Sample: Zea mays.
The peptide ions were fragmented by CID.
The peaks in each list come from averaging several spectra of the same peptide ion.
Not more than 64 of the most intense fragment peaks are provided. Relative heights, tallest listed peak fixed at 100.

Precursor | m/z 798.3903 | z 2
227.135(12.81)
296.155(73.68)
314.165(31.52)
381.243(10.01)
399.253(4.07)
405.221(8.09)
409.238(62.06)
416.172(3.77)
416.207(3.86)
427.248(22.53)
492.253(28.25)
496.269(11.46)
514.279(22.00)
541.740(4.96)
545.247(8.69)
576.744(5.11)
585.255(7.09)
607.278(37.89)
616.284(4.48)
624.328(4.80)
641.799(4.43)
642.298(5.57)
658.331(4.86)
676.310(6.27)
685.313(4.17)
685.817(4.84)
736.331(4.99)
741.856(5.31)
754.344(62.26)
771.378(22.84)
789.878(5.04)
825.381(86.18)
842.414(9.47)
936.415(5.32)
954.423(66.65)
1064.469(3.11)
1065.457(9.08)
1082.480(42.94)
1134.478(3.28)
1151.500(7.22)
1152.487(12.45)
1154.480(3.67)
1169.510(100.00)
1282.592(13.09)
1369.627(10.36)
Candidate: [+42.0106]-AISISQEAFDSMVR (0.99)
Cleavages seen: 11 of 13 | Order not shown by the fragments: M12-R14
Assigned peaks: y3 +MVR = 405.22; y4 +S = 492.25; y5 +D = 607.28; y6 +F = 754.34; y7 +A = 825.38; y8 +E = 954.42; y9 +Q = 1082.48; y9++ = 541.74; y10 +S = 1169.51; y10++ = 585.26; y11 +I = 1282.59; y11++ = 641.80; y12 +S = 1369.63; y12++ = 685.31; y13++ +I = 741.86; b2 +[+42.0106]-AI = 227.14; b3 +S = 314.17; b4 +I = 427.25; b5 +S = 514.28; b7 +QE = 771.38; b8 +A = 842.41; y6-H2O = 736.33; y8-H2O = 936.42; y9-H2O = 1064.47; y9-NH3 = 1065.46; y10-H2O = 1151.50; y10-NH3 = 1152.49; y10-NH3++ = 576.74; y12-H2O++ = 676.31; b3-H2O = 296.16; b4-H2O = 409.24; b5-H2O = 496.27; b6-H2O = 624.33; a4 = 399.25; SQEA internal = 416.17; SISQ internal = 416.21; y11++ isotope = 642.30; y12++ isotope = 685.82